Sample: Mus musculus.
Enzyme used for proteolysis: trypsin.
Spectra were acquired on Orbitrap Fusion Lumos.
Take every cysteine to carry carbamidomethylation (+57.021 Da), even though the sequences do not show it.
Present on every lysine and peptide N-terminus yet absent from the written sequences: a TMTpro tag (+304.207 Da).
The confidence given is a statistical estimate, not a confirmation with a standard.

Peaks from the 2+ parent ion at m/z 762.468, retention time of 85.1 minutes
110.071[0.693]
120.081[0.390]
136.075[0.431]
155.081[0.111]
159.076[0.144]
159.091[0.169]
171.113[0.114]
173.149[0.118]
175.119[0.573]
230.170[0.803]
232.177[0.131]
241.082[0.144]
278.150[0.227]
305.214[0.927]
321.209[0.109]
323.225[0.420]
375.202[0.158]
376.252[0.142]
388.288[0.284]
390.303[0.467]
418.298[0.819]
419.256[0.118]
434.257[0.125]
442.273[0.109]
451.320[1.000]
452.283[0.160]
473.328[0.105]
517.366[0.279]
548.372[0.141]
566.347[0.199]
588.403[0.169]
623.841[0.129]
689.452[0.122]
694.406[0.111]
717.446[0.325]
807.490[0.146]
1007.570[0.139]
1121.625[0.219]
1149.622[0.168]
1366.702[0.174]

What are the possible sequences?
IVAELQDK
Est. probability: 0.99

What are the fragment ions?
451.320 -> y1; 305.214 -> whole tag; 418.298 -> b1; 390.303 -> a1; 717.446 -> b4; 517.366 -> b2; 566.347 -> y2; 588.403 -> b3; 807.490 -> y4; 1007.570 -> y6; 689.452 -> a4; 694.406 -> y3